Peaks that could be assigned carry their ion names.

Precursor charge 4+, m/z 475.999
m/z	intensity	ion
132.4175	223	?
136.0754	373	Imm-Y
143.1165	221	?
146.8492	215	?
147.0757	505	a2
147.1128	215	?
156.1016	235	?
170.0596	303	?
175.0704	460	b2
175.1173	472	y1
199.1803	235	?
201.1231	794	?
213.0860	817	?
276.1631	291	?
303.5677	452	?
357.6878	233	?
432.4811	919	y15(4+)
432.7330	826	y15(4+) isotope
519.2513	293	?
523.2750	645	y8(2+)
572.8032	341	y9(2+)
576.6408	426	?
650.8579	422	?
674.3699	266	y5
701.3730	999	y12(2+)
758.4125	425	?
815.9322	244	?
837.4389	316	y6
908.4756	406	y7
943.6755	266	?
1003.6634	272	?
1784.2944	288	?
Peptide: SSPDLTGVVHAYEELKR, 0.99
Molecular formula: C83H133N23O28
Theoretical neutral mass: 1899.9690 Da
Intensity explained: 49%
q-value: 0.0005
Protein's organism: Bos taurus
Residues the ladder does not order: P3-L5, T6-V8, E13-K16

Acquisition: Material from Bos taurus was analysed. Sample conditions: strain: German Holstein; material: kidney cortex and medulla; medium: total mixed ration, 15% crude protein. Cleaved with trypsin. Tandem mass spectra were obtained on Q Exactive HF.